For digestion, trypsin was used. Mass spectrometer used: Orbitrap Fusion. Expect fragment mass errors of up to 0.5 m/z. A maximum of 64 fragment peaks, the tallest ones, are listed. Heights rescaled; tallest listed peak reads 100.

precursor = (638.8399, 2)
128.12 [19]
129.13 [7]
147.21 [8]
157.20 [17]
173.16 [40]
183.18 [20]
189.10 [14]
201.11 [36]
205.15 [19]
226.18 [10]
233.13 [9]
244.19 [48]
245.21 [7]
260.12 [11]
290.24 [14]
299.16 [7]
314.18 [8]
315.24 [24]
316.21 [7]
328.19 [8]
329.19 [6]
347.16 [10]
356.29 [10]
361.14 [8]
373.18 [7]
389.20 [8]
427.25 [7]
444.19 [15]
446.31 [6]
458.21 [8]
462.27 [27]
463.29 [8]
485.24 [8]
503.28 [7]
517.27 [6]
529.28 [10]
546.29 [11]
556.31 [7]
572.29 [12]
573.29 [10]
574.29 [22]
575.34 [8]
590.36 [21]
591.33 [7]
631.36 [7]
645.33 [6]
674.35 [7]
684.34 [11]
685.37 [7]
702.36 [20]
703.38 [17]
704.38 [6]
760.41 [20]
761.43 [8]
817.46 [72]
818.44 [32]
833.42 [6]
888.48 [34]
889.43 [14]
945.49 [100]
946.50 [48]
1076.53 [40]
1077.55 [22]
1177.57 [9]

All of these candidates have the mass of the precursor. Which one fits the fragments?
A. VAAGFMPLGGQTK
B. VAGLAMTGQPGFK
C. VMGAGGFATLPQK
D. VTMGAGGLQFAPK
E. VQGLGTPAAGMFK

D. Matched b and y ions by option: 5 for A, 2 for B, 4 for C, 16 for D and 4 for E.

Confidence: 0.99
Fragment assignments: 147.21 (y1); 173.16 (a2); 183.18 (b2-H2O); 201.11 (b2); 226.18 (y2-H2O); 244.19 (y2); 314.18 (b3-H2O); 315.24 (y3); 361.14 (a4); 389.20 (b4); 444.19 (y4-H2O); 462.27 (y4); 463.29 (y4 M+1); 517.27 (b6); 546.29 (a7); 556.31 (b7-H2O); 572.29 (y5-H2O); 574.29 (b7); 575.34 (b7 M+1); 590.36 (y5); 591.33 (y5 M+1); 703.38 (y6); 704.38 (y6 M+1); 760.41 (y7); 761.43 (y7 M+1); 817.46 (y8); 818.44 (y8 M+1); 888.48 (y9); 889.43 (y9 M+1); 945.49 (y10); 946.50 (y10 M+1); 1076.53 (y11); 1077.55 (y11 M+1); 1177.57 (y12)